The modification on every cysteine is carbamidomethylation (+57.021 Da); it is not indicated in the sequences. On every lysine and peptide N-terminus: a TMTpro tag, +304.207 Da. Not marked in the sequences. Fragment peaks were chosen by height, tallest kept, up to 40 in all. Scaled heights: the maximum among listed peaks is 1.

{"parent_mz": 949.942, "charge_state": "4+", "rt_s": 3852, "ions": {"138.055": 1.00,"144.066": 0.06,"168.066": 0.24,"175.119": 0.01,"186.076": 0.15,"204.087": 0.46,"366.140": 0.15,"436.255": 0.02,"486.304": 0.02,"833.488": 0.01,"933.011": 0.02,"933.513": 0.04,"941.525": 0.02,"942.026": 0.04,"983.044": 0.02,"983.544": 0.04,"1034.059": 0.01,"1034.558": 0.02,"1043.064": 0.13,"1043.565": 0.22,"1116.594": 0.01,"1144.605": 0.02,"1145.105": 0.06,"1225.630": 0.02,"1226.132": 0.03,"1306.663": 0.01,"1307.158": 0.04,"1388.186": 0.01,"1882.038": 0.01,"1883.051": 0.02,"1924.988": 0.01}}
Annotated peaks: y1 175.12, y4 486.30, y7 833.49, b1 436.26, oxonium HexNAc fragment 138.06, oxonium HexNAc fragment 144.07, oxonium HexNAc-2H2O 168.07, oxonium HexNAc-H2O 186.08, oxonium HexNAc 204.09, oxonium HexHexNAc 366.14, Y0^2+ 941.53, Y1^2+ 1043.06, Y2^2+ 1144.61, Y3^2+ 1225.63, Y4^2+ 1306.66, Y0 1882.04, Y0^2+ M+1 942.03, Y1^2+ M+1 1043.57, Y3^2+ M+1 1226.13, Y0 M+1 1883.05
Plausible peptides:
1) MIENGSLSFLPTLR carrying about 1915 Da of N-glycan of unsettled composition (probable)

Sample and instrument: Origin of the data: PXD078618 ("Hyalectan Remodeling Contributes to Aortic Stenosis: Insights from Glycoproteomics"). The sample was obtained from Homo sapiens. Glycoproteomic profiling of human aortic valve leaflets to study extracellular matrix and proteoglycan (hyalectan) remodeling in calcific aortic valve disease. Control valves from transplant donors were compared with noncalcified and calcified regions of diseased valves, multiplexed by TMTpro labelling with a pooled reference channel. Conditions of this sample: material: aortic valve leaflet; extract: guanidine HCl extract, glycopeptide enriched (HILIC-Z); multiplexed groups: control valve, noncalcified and calcified regions of diseased valve, pooled reference. The proteins had been digested by trypsin. Mass spectrometer Orbitrap Ascend, fragmentation HCD.